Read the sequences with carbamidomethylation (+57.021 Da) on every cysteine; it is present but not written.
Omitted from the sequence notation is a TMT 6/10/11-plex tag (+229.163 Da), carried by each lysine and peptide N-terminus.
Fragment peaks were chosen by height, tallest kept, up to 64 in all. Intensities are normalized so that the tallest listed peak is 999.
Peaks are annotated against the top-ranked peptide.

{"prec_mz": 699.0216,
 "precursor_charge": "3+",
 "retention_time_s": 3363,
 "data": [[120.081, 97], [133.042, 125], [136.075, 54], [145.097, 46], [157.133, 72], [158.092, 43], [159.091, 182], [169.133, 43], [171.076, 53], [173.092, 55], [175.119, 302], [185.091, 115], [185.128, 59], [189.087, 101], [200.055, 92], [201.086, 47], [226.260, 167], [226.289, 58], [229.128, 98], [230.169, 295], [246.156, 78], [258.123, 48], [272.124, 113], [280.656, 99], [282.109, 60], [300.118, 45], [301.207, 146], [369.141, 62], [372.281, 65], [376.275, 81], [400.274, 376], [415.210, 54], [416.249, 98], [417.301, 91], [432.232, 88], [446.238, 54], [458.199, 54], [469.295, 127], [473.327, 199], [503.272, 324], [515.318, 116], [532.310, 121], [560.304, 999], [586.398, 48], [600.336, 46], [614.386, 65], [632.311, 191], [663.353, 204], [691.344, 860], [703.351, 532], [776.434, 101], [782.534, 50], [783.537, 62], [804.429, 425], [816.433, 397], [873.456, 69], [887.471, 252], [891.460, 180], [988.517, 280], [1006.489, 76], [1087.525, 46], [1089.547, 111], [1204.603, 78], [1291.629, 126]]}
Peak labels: 133.042 -> imm. C(cam); 145.097 -> int. TA-CO; 157.133 -> int. AI-CO; 158.092 -> y1-NH3; 159.091 -> imm. W; 173.092 -> int. TA; 175.119 -> y1; 185.128 -> int. AI; 201.086 -> int. AE; 229.128 -> y2-NH3; 230.169 -> intact tag; 246.156 -> y2; 258.123 -> int. AW; 272.124 -> int. AEA; 301.207 -> b1; 372.281 -> a2; 400.274 -> b2; 415.210 -> y3-NH3; 432.232 -> y3; 458.199 -> int. AEAW; 503.272 -> y4; 532.310 -> a3; 560.304 -> b3; 632.311 -> y5; 663.353 -> a4; 691.344 -> b4; 703.351 -> y6; 776.434 -> a5; 804.429 -> b5; 816.433 -> y7; 873.456 -> b6-H2O; 887.471 -> y8; 891.460 -> b6; 988.517 -> y9; 1006.489 -> b7; 1204.603 -> y11; 1291.629 -> y12
Best hit: AVCMLSN(deam)TTAIAEAWAR
Match confidence: 0.99
Modified residues: deamidation on N7
Elemental formula: C87[13C]4H148N23[15N]O28S2
Monoisotopic mass: 2094.0441 Da
Matched intensity: 77%
Bonds covered: 16 of 16
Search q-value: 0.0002
Neutral mass: 2094.043 Da
Residues whose order the peaks leave open: none

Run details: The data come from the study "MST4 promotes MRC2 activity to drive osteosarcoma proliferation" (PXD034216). The sample was prepared from Homo sapiens. Sample details: strain: SaOS-2; material: osteosarcoma cells; tmt mix: MST4 overexpression and empty vector control, three replicates each. Proteins were subjected to digestion with trypsin. Which instrument and fragmentation? Orbitrap Fusion and HCD.